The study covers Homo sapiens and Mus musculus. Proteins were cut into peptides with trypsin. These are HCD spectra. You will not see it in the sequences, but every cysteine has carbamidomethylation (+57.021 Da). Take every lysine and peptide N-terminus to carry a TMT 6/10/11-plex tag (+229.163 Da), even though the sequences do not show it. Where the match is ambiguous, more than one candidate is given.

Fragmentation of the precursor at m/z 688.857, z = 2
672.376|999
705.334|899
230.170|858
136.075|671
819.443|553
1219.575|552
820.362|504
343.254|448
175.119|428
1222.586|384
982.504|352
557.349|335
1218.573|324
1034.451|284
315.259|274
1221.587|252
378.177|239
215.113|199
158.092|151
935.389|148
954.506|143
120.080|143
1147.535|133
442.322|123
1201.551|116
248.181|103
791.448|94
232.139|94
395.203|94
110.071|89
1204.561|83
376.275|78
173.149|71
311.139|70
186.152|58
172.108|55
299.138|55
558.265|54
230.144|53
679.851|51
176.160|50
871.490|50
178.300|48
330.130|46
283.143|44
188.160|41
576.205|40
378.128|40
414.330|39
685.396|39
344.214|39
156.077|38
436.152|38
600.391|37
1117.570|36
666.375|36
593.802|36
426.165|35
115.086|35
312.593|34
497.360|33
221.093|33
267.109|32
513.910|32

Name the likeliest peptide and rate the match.
LVDDFYYGR
P(correct): 99%
Other candidates: none

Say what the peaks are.
imm F = 120.080 | imm Y = 136.075 | y1-17 = 158.092 | y1 = 175.119 | y2-17 = 215.113 | internal-YG = 221.093 | intact tag = 230.170 | y2 = 232.139 | internal-FY-28 = 283.143 | internal-FY = 311.139 | a1 = 315.259 | internal-VDD = 330.130 | b1 = 343.254 | internal-DDF = 378.128 | y3-17 = 378.177 | y3 = 395.203 | a2 = 414.330 | internal-DFY = 426.165 | b2 = 442.322 | b3 = 557.349 | y4 = 558.265 | b4 = 672.376 | precursor-18^2+ = 679.851 | y5 = 705.334 | a5 = 791.448 | b5 = 819.443 | y6 = 820.362 | y7 = 935.389 | a6 = 954.506 | b6 = 982.504 | y8 = 1034.451

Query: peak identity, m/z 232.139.
m/z: 232.139 | Ion: y2 | Description: the last 2 residues (GR), charge 1+